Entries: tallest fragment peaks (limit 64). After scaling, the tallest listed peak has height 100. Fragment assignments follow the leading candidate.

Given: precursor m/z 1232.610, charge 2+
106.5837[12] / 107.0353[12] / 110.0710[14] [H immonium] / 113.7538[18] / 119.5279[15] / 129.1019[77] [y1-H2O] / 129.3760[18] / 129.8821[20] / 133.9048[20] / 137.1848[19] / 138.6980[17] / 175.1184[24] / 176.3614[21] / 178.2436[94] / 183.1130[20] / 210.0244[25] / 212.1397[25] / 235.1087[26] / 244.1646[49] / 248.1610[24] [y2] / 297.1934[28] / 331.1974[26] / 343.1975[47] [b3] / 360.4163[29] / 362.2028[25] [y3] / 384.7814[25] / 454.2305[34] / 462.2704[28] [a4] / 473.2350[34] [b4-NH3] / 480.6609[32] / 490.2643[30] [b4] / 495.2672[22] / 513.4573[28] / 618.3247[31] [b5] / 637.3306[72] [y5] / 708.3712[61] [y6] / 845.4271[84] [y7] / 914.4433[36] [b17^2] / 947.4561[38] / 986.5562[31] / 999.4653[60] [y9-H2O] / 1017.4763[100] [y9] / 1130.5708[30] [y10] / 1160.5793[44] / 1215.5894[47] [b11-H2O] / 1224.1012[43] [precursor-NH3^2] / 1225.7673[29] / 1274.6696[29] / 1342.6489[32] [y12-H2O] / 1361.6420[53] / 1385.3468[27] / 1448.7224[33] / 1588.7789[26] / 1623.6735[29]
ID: KVDFQGTTNLETIGDHAFQNTK
ID confidence: high
Share of listed intensity explained: 47%
Bond coverage: 10 of 21
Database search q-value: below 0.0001
From protein: Cell surface protein (CUC04_01265, A0A2G9IEI3)
Location: 419-440

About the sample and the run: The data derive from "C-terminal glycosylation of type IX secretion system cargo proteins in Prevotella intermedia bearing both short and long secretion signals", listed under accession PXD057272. The biological material was derived from Prevotella intermedia ATCC 25611 = DSM 20706. Sample details: strain: ATCC 25611; medium: brain-heart infusion and tryptic soy broth with hemin, vitamin K and cysteine; time: 24 h growth. Protease used: trypsin. These spectra were measured on Orbitrap Fusion Lumos.